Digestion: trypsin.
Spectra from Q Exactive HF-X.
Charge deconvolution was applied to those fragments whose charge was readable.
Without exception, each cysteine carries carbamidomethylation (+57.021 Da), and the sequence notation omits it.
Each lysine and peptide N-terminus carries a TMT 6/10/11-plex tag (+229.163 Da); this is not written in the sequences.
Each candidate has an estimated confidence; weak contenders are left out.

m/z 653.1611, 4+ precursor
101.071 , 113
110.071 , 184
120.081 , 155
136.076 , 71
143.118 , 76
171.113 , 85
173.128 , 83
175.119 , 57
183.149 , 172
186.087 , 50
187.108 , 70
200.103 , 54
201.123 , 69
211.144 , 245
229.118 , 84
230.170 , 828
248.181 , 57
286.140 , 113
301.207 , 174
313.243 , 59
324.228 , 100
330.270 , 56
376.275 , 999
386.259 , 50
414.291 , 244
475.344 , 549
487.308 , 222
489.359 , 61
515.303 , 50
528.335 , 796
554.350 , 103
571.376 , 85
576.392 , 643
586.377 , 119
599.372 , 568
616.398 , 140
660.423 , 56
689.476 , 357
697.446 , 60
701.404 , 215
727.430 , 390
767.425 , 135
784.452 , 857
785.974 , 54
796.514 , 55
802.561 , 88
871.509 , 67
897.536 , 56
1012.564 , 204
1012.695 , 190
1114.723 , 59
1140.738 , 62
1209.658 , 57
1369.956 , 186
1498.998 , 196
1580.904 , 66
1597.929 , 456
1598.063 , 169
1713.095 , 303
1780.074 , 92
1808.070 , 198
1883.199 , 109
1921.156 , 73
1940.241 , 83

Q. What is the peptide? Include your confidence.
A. ALNAQGLDVEKPLILTVK
How sure: 0.99

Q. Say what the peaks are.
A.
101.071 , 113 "imm. Q"
110.071 , 184 "unassigned"
120.081 , 155 "unassigned"
136.076 , 71 "unassigned"
143.118 , 76 "int(GL-28)"
171.113 , 85 "int(GL)"
173.128 , 83 "int(TV-28)"
175.119 , 57 "unassigned"
183.149 , 172 "int(PL-28)"
186.087 , 50 "int(NA)"
187.108 , 70 "unassigned"
200.103 , 54 "int(AQ)"
201.123 , 69 "int(TV)"
211.144 , 245 "int(PL)"
229.118 , 84 "int(LD)"
230.170 , 828 "tag ion"
248.181 , 57 "unassigned"
286.140 , 113 "int(GLD)"
301.207 , 174 "b1"
313.243 , 59 "unassigned"
324.228 , 100 "int(PLI)"
330.270 , 56 "unassigned"
376.275 , 999 "y1"
386.259 , 50 "unassigned"
414.291 , 244 "b2"
475.344 , 549 "y2"
487.308 , 222 "int(EK)"
489.359 , 61 "unassigned"
515.303 , 50 "unassigned"
528.335 , 796 "b3"
554.350 , 103 "unassigned"
571.376 , 85 "a4"
576.392 , 643 "y3"
586.377 , 119 "int(VEK)"
599.372 , 568 "b4"
616.398 , 140 "unassigned"
660.423 , 56 "unassigned"
689.476 , 357 "y4"
697.446 , 60 "int(EKPL)"
701.404 , 215 "int(DVEK)"
727.430 , 390 "b5"
767.425 , 135 "b6-17"
784.452 , 857 "b6"
785.974 , 54 "unassigned"
796.514 , 55 "unassigned"
802.561 , 88 "y5"
871.509 , 67 "unassigned"
897.536 , 56 "b7"
1012.564 , 204 "b8"
1012.695 , 190 "y7"
1114.723 , 59 "unassigned"
1140.738 , 62 "unassigned"
1209.658 , 57 "unassigned"
1369.956 , 186 "y8"
1498.998 , 196 "y9"
1580.904 , 66 "b11-17"
1597.929 , 456 "b11"
1598.063 , 169 "y10"
1713.095 , 303 "y11"
1780.074 , 92 "a13"
1808.070 , 198 "b13"
1883.199 , 109 "y13"
1921.156 , 73 "b14"
1940.241 , 83 "unassigned"

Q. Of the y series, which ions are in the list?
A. y1, y2, y3, y4, y5, y7, y8, y9, y10, y11 and y13.